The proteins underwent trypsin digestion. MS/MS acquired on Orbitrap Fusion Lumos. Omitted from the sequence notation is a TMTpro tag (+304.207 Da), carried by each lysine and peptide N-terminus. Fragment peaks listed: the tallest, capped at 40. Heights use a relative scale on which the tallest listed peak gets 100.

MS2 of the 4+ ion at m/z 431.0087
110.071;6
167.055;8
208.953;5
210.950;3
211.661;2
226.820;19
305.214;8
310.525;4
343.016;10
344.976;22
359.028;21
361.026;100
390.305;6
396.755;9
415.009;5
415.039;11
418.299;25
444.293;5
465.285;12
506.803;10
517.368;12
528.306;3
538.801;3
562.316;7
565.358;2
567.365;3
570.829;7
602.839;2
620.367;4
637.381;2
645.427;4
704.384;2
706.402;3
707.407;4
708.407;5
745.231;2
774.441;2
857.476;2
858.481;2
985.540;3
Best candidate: IVQM(+15.99)HANKR, 99%
Elemental formula: C62[13C]14H131N19[15N]4O19S
Mass error: -0.4 ppm
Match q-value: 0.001
Neutral mass: 1720.006 Da
Order not fixed by the main ion series: A6-R9
Peak identities:
110.071;6 imm(H)
167.055;8 ?
208.953;5 ?
210.950;3 ?
211.661;2 ?
226.820;19 ?
305.214;8 cleaved tag
310.525;4 y5+++
343.016;10 ?
344.976;22 ?
359.028;21 ?
361.026;100 ?
390.305;6 a1
396.755;9 y4++
415.009;5 p-CH4SO++++
415.039;11 ?
418.299;25 b1
444.293;5 ?
465.285;12 y5++
506.803;10 y6-CH4SO++
517.368;12 b2
528.306;3 ?
538.801;3 y6++
562.316;7 ?
565.358;2 ?
567.365;3 ?
570.829;7 ?
602.839;2 ?
620.367;4 ?
637.381;2 ?
645.427;4 b3
704.384;2 ?
706.402;3 ?
707.407;4 ?
708.407;5 ?
745.231;2 ?
774.441;2 ?
857.476;2 ?
858.481;2 ?
985.540;3 ?